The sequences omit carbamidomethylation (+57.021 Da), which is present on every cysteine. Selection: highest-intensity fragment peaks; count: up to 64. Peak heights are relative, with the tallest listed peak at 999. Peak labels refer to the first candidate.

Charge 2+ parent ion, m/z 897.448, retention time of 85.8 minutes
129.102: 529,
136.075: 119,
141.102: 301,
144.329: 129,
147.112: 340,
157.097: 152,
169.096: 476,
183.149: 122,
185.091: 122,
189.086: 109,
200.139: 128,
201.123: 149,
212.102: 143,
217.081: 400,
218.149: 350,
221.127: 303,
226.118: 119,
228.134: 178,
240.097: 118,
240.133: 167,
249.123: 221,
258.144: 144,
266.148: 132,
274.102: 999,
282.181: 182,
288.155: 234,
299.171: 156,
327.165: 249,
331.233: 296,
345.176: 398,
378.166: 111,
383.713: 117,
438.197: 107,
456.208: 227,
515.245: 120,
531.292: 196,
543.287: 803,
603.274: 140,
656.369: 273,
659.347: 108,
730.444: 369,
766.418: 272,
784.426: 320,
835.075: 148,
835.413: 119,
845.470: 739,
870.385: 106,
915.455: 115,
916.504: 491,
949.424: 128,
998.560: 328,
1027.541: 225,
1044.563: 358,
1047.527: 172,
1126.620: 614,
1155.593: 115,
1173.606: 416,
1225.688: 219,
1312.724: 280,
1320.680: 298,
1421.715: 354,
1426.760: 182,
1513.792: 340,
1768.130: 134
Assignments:
- y1 +K, 147.112
- y2 +A, 218.149
- y3 +I, 331.233
- y7, 730.444
- y8 +N[+0.9840], 845.470
- y9 +A, 916.504
- y10 +Q, 1044.563
- y11 +E, 1173.606
- y12 +F, 1320.680
- y13 +T, 1421.715
- b2 +TD, 217.081
- b3 +G, 274.102
- b9, 949.424
- y1-H2O, 129.102
- y2-H2O, 200.139
- y2-NH3, 201.123
- y10-NH3, 1027.541
- y11-H2O, 1155.593
- b5-H2O, 456.208
- b6-H2O, 603.274
- a2, 189.086
- int. GVT-H2O, 240.133
- int. GVT, 258.144
- int. TFE, 378.166
Hits:
* TDGVTFEQAN[+0.9840]GTQIIAK: confident, 99%
Modified residues: deamidation on N10; Formula: C77H124N20O29; Backbone bonds with an ion: 12 of 16; Observed mass: 1792.881 Da; Stretches of unproven order: T1-D2, G11-I14

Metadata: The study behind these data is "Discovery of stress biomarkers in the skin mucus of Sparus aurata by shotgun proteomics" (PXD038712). The sample material stems from Sparus aurata. Sample details: material: skin mucus; treatment: repeated net-handling. The digestion used trypsin. Mass spectrometer: Q Exactive.